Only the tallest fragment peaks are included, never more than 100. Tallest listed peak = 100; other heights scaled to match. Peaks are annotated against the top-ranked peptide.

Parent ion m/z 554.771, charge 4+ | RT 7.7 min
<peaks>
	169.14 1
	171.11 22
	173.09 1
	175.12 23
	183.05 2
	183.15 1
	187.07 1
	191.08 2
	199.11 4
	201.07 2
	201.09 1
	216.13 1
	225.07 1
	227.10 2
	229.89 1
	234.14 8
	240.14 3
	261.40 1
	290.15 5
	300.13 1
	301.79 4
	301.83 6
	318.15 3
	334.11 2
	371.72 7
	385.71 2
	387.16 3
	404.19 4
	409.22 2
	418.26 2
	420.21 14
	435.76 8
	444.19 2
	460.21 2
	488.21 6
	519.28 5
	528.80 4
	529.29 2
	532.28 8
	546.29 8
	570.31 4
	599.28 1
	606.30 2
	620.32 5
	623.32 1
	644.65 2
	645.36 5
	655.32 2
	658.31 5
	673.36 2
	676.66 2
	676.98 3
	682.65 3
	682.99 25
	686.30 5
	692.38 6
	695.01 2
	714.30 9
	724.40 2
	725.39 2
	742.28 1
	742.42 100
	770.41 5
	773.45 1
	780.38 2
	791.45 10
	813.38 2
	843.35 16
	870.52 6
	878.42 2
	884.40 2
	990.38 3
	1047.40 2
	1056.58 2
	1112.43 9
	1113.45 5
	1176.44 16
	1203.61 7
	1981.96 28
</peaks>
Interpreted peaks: 175.12 y1, 290.15 y2, 404.19 y3, 532.28 y4, 645.36 y5, 742.42 y6, 371.72 y6++, 870.52 y7, 435.76 y7++, 1056.58 y9, 528.80 y9++, 1203.61 y10, 682.65 y17+++, 171.11 b2, 658.31 b6, 884.40 b8, 387.16 y3-NH3, 724.40 y6-H2O, 725.39 y6-NH3, 1981.96 y17-CH4SO, 187.07 int(GE), 199.11 int(TP), 227.10 int(PE), 334.11 int(EM[Oxidation]G), 488.21 int(DDRT)
Rank 1: AVDDRTPEEM[Oxidation]GEKPLKNDR
Reliability: 99%
Not ruled out: none close
Modified residues: oxidation on M10
Calculated monoisotopic mass: 2215.0539 Da
Bond coverage: 12 of 18
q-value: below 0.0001
Source protein: Glutamate--cysteine ligase (SMACR_03225, A0A8S8ZUE6)
Position in protein: 325-343
Protein's organism: Sordaria macrospora
Measured neutral mass: 2215.055 Da
Residues whose order the peaks leave open: A1-V2, D3-T6, P7-E8, G11-E12

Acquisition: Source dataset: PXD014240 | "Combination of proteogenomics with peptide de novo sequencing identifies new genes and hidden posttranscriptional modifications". Sample organism: Sordaria macrospora. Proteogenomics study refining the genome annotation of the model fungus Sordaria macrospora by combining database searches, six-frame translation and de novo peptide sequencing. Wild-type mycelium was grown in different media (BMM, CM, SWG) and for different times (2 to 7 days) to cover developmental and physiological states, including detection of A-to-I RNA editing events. Sample details: strain: R19027 (wild type); genotype: wild type; genome: PRJNA391581; material: mycelium; time: 7 days; medium: BMM liquid medium; method: trypsin digestion, pH 8. Proteolysis: trypsin.